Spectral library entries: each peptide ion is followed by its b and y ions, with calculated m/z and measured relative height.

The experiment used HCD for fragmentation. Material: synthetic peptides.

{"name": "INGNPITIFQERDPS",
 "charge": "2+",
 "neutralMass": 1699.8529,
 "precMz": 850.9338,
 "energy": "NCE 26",
 "mass": [1302.6688, 878.4003, 1092.5320, 399.1987, 651.8381, 991.4843, 496.2458, 496.2514, 228.1343, 203.1026, 731.3318, 603.2733, 609.3355, 692.3726, 285.1557, 1473.7333, 1205.6161, 823.4672, 737.3702, 794.3917, 474.2307, 1498.7649, 749.8860, 710.3832],
 "relInt": [999, 807, 685, 409, 379, 375, 325, 325, 283, 247, 215, 185, 172, 148, 131, 131, 129, 122, 120, 109, 107, 95, 70, 54],
 "assignment": ["y11", "y7", "y9", "b4", "y11^2", "y8", "y8^2", "b5", "b2", "y2", "y6", "y5", "b6", "b12^2", "b3", "y13", "y10", "b8", "y13^2", "y14^2", "y4", "b13", "b13^2", "b7"]}

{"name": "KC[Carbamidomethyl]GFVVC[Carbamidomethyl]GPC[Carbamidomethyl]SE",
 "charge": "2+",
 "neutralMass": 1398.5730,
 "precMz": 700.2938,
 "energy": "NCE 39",
 "mass": [592.2912, 235.0925, 492.1759, 148.0604, 691.3596, 908.4117, 395.1231, 289.1329, 493.2228, 549.1973, 851.3903, 346.1544, 709.2280],
 "relInt": [999, 848, 760, 755, 619, 412, 295, 257, 248, 229, 163, 128, 119],
 "assignment": ["b5", "y2", "y4", "y1", "b6", "b8", "y3", "b2", "b4", "y5", "b7", "b3", "y6"]}

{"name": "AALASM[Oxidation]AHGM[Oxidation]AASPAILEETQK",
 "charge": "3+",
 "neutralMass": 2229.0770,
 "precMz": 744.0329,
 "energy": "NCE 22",
 "mass": [514.7848, 987.9666, 952.4481, 256.1656, 1028.5623, 601.7682, 747.3883, 1044.5087, 634.3043, 742.3552, 1115.5942, 860.4724, 522.7337, 731.3663, 143.0815, 685.8132, 558.3008, 931.5095, 147.1128, 487.2151, 327.2027, 908.9320, 650.2947, 414.2347, 558.2523, 376.2191],
 "relInt": [999, 723, 703, 464, 415, 371, 358, 282, 270, 226, 221, 213, 201, 199, 191, 162, 138, 138, 137, 132, 126, 123, 102, 92, 87, 78],
 "assignment": ["y9^2", "y19^2", "y18^2", "b3", "y9", "b13^2", "y6", "y20^2", "y5", "b16^2", "y10", "y7", "b11^2", "y14^2", "b2", "b15^2", "y10^2", "y8", "y1", "b10^2", "b4", "y17^2", "b14^2", "b5", "b12^2", "y3"]}